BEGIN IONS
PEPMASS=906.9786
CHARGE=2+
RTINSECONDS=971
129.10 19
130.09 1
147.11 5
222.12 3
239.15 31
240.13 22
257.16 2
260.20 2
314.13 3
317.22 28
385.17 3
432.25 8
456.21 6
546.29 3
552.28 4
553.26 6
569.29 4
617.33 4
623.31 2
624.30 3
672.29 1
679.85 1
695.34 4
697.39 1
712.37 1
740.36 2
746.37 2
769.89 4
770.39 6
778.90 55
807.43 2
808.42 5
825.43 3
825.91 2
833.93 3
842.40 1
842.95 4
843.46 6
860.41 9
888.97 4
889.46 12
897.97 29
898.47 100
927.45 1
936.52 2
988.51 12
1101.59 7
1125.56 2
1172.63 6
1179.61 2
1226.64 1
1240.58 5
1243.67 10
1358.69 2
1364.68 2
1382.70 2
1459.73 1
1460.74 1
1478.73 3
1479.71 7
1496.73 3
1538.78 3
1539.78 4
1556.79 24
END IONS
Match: QKPTDAAIKNEANN[+0.9840]GLK
P(correct): 0.99
Other contenders: none
Formula: C76H129N23O28 | Theoretical neutral mass: 1811.9377 Da | Mass error: +2.7 ppm | Intensity explained: 93% | Backbone bonds with an ion: 16 of 16 | Protein match: Peptidyl-prolyl cis-trans isomerase (ppiB, A0A6L9JPU9) | Protein's organism: Photorhabdus laumondii | Measured neutral mass: 1811.943 Da
Matched peaks:
ion	m/z
precursor-NH3++	898.47
y15++	778.90
b2-H2O	239.15
precursor-H2O++	897.97
y3	317.22
y15	1556.79
b2-NH3	240.13
y1-H2O	129.10
y9	988.51
y12	1243.67
y8	860.41
y4	432.25
b14-NH3	1479.71
y10	1101.59
y15-NH3++	770.39
y11	1172.63
b5-NH3	553.26
y16++ M+1	843.46
PTDAA internal	456.21
y1	147.11
b8-NH3	808.42
y6	617.33
y15-H2O++	769.89
b5-H2O	552.28
y15-NH3	1539.78
y16++	842.95
b7-NH3	695.34
PTDAAI internal	569.29
y5	546.29
PTDA internal	385.17
b16++	833.93
PTD internal	314.13
b6-NH3	624.30
b14	1496.73
y15-H2O	1538.78
b14-H2O	1478.73
y7	746.37
y13	1358.69
b13-NH3	1364.68
b2	257.16
b9-NH3	936.52
y2	260.20
b8-H2O	807.43
b14-NH3++	740.36
b11-NH3	1179.61
b6-H2O	623.31
y12-NH3	1226.64
y14 M+1	1460.74
y14	1459.73
y8-H2O	842.40
y13++	679.85
y1-NH3	130.09

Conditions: Taxonomy: Photorhabdus laumondii. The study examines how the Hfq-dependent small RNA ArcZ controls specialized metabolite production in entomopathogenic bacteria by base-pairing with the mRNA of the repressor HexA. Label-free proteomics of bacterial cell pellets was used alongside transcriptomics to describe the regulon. The peptides come from proteins digested with trypsin. Mass spectrometer: Q Exactive.